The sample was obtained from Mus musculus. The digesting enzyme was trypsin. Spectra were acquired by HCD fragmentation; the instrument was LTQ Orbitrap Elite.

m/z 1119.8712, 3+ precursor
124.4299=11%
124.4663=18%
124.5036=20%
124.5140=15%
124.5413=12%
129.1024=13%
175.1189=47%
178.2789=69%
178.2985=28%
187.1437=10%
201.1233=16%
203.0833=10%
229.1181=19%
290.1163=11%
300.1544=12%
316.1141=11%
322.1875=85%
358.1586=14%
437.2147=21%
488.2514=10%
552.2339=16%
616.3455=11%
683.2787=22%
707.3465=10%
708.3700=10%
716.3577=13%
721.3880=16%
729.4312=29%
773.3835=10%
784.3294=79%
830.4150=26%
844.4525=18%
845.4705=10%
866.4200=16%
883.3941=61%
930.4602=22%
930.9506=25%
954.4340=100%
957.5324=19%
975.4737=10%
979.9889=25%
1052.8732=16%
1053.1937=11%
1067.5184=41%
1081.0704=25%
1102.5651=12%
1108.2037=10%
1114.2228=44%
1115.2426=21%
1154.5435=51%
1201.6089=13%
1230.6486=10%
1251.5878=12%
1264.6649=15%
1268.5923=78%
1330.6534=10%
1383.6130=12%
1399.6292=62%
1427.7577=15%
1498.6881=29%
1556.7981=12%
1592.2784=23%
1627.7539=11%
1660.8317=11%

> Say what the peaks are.
y1 +R = 175.12; y2 +F = 322.19; y3 +D = 437.21; y4 +D = 552.23; y5 +M = 683.28; y6 +T = 784.33; y7 +V = 883.39; y8 +A = 954.43; y9 +L = 1067.52; y10 +S = 1154.54; y11 +N = 1268.59; y12 +M = 1399.63; y13 +V = 1498.69; y14 +E = 1627.75; b2++ +KK = 129.10; b5 +MDL = 616.35; b6 +I = 729.43; b7 +D = 844.45; b8 +L = 957.53; b10 +ED = 1201.61; b11 +E = 1330.65; b12++ +T = 716.36; b14++ +ID = 830.42; b16++ +AE = 930.46; b17++ +V = 979.99; y11-NH3 = 1251.59; b12-H2O++ = 707.35; internal-SL = 201.12; internal-DL = 229.12; internal-IDA = 300.15; internal-DAE = 316.11; internal-DLE = 358.16; internal-KMDL = 488.25

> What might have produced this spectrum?
KKMDLIDLEDETIDAEVMNSLAVTMDDFR [99%]

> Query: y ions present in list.
y1, y2, y3, y4, y5, y6, y7, y8, y9, y10, y11, y12, y13 and y14.

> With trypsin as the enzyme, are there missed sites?
The count is 2, after K1 and K2.

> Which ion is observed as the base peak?
m/z 954.4340 is identified as y8, representing the last 8 residues (AVTMDDFR), charge 1+.